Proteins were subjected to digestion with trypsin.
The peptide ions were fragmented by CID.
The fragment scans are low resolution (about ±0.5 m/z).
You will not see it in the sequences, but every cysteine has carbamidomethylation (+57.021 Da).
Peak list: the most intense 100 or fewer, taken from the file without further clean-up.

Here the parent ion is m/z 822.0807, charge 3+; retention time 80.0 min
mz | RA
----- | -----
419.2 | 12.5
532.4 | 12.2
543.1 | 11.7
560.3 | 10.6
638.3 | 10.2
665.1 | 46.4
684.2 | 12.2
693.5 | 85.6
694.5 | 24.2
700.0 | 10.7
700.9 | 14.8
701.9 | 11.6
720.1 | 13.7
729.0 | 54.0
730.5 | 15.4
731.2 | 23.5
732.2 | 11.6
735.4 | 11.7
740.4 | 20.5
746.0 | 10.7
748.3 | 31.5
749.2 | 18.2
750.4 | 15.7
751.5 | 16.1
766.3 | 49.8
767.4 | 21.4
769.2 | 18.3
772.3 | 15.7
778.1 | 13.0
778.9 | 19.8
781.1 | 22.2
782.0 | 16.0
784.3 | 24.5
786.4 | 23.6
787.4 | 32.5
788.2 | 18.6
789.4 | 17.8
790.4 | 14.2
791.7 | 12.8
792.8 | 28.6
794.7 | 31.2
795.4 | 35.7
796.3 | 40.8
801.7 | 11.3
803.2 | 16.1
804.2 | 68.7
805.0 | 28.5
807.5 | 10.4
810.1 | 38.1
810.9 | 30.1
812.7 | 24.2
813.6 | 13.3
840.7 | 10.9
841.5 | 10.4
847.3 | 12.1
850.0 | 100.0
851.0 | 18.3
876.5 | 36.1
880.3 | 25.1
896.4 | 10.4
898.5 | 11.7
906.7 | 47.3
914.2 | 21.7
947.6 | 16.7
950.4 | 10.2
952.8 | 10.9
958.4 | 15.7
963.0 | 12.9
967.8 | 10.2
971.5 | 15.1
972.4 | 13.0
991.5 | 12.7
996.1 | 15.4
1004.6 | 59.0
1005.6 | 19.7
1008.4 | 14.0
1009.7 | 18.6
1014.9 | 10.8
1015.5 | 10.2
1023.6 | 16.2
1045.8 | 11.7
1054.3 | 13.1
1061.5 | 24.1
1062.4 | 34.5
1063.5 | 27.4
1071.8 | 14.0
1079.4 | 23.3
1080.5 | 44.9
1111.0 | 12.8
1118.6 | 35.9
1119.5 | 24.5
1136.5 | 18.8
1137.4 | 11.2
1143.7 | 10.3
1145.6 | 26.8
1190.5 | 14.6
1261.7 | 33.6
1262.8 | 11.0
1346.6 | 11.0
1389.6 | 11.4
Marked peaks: {"419.2": "y3", "532.4": "y4", "748.3": "y6", "876.5": "y7", "947.6": "y8", "1061.5": "y9", "1118.6": "y10", "665.1": "y12++", "693.5": "y13++", "729.0": "y14++", "850.0": "y16++", "906.7": "y17++", "963.0": "y18++", "766.3": "b6", "880.3": "b7", "1008.4": "b8", "1079.4": "b9", "1136.5": "b10", "1346.6": "b12", "794.7": "b15++", "1023.6": "b19++", "1080.5": "b20++", "1145.6": "b21++", "991.5": "b8-NH3", "1062.4": "b9-NH3", "749.2": "y6 iso1", "767.4": "b6 iso1", "1063.5": "b9-NH3 iso1", "1119.5": "y10 iso1", "1137.4": "b10 iso1"}
Peptide: FYNDLLNQAGPLGNAQSELLMR (confidence 99%)
Formula: C108H170N30O34S | Calculated mass: 2463.2216 Da | Order taken from the database: F1-D4, P11-L12, S17-E18